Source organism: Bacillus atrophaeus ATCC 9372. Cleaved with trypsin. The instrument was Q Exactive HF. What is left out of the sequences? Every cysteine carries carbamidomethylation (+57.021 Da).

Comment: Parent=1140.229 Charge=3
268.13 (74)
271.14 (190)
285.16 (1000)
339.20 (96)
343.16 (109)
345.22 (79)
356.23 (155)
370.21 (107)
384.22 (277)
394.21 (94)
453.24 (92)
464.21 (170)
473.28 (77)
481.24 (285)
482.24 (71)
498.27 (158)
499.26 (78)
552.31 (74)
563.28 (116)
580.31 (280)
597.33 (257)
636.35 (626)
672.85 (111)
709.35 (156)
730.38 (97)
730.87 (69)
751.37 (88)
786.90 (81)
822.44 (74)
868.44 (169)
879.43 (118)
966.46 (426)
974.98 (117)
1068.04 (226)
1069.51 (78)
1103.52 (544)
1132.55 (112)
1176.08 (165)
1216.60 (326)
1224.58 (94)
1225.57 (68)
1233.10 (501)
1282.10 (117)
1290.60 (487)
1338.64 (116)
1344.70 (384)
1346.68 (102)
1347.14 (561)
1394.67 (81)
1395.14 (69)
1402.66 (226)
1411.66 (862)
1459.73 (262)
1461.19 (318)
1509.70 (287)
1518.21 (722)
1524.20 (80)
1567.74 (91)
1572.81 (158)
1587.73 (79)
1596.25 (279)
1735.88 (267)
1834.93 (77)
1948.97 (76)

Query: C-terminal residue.
Arginine (R)

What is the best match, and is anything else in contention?
NLGVNVELDNSEWNVYIDKLHSQDYQIGR 99%

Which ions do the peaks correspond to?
{"285.16": "b3", "1411.66": "y23++", "1518.21": "y25++", "636.35": "y5", "1347.14": "y22++", "1103.52": "y9", "1233.10": "y20++", "1290.60": "y21++", "966.46": "y8", "1344.70": "y11", "1216.60": "y10", "1461.19": "y24++", "1509.70": "y25-NH3++", "481.24": "b5-NH3", "580.31": "b6-NH3", "1596.25": "y27++", "384.22": "b4", "1735.88": "y14", "1459.73": "y12", "597.33": "b6", "1068.04": "y17++", "1402.66": "y23-H2O++", "271.14": "GVN internal", "868.44": "y14++", "1176.08": "y19++", "498.27": "b5", "1572.81": "y13", "709.35": "b7-NH3", "356.23": "a4", "879.43": "y7", "974.98": "y16++", "1282.10": "y21-NH3++", "1338.64": "y22-NH3++", "1132.55": "y18++", "672.85": "y11++", "343.16": "NVE internal", "370.21": "GVNV internal", "730.38": "y12++", "1224.58": "y20-NH3++", "1567.74": "y26++", "751.37": "y6", "786.90": "y13++", "345.22": "y3", "1587.73": "y27-NH3++", "1834.93": "y15", "473.28": "y4", "1948.97": "y16", "822.44": "b8-NH3", "268.13": "b3-NH3"}